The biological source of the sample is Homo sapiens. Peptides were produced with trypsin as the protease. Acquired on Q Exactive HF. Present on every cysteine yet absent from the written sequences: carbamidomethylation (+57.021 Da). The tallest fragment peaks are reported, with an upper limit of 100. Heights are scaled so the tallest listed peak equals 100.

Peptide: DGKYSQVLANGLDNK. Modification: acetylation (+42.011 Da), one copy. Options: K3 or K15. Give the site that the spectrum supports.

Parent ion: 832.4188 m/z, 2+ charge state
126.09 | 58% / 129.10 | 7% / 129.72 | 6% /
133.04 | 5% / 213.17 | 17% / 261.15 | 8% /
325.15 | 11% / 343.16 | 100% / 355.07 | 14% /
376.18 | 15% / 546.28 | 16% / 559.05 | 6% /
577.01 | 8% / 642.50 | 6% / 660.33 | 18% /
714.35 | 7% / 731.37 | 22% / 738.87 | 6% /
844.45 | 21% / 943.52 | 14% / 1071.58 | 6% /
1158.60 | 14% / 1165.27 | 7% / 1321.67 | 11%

Answer: K3 (DGK[Acetyl]YSQVLANGLDNK). The fragment evidence, b(3) at 343.16, y(7) at 731.37 and y(8) at 844.45, agrees with K3 but not with K15.

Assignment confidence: near certain
Annotation: K(ac)-NH3 immonium 126.09; y(1)-H2O 129.10; y(2) 261.15; b(3)-H2O 325.15; b(3) 343.16; y(3) 376.18; y(5) 546.28; y(6) 660.33; y(7) 731.37; y(8) 844.45; y(9) 943.52; y(10) 1071.58; y(11) 1158.60; y(12) 1321.67